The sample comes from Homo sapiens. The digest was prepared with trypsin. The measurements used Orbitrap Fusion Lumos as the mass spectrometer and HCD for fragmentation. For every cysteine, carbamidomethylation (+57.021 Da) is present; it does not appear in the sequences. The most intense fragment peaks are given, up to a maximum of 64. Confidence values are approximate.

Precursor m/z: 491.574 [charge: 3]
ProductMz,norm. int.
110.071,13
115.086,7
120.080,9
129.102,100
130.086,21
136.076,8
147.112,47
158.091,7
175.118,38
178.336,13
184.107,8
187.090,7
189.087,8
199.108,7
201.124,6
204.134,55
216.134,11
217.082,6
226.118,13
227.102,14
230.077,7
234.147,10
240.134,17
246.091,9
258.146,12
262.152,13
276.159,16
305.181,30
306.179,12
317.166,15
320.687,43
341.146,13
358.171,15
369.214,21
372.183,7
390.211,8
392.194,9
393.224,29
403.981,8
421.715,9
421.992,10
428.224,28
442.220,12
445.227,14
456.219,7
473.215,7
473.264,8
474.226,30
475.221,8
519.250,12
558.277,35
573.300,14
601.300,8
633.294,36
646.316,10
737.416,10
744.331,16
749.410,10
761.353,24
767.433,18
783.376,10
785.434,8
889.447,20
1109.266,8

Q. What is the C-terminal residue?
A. Arginine, written R.

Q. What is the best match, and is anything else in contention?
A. KNDPEKQNENTR [near certain, 99%]

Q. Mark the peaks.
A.
y1 175.118
y3 390.211
y4 519.250
y5 633.294
y6 761.353
y7 889.447
y7(2+) 445.227
y9(2+) 558.277
b3 358.171
y1-NH3 158.091
y6-NH3 744.331
b2-NH3 226.118
b3-NH3 341.146

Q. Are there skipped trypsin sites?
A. 2, namely after K1 and K6.

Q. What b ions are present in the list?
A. b3.